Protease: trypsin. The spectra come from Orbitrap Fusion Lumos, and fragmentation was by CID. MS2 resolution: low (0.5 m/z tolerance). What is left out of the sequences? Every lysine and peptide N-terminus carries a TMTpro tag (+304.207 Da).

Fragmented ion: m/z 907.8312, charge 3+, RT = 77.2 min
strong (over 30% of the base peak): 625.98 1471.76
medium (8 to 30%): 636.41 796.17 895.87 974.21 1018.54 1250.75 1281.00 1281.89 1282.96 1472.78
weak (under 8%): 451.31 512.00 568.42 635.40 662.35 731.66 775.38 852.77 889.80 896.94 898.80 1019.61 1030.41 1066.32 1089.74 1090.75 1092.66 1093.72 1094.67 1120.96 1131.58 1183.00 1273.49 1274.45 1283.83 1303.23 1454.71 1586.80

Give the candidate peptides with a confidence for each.
KVWLDPNEINEIANTNSR (confident)

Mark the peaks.
662.35 -> y6 | 775.38 -> y7 +I | 1018.54 -> y9 +NE | 1131.58 -> y10 +I | 1471.76 -> y13 +PNE | 1586.80 -> y14 +D | 512.00 -> b3 2+ +KVW | 568.42 -> b4 2+ +L | 1250.75 -> b5 +D | 625.98 -> b5 2+ | 731.66 -> b7 2+ +PN | 796.17 -> b8 2+ +E | 852.77 -> b9 2+ +I | 974.21 -> b11 2+ +NE | 1066.32 -> b13 2+ +IA | 1274.45 -> b17 2+ | 1454.71 -> y13-NH3 | 1019.61 -> y9 isotope | 1472.78 -> y13 isotope

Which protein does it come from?
Large ribosomal subunit protein eL19 (RpL19, P36241), residues 21 to 38.

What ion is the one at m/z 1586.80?
m/z 1586.80 is due to y14, that is, the last 14 residues (DPNEINEIANTNSR), charge 1+.

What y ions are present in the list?
y6, y7, y9, y10, y13 and y14.

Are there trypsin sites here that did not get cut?
Yes; the enzyme missed 1, after K1.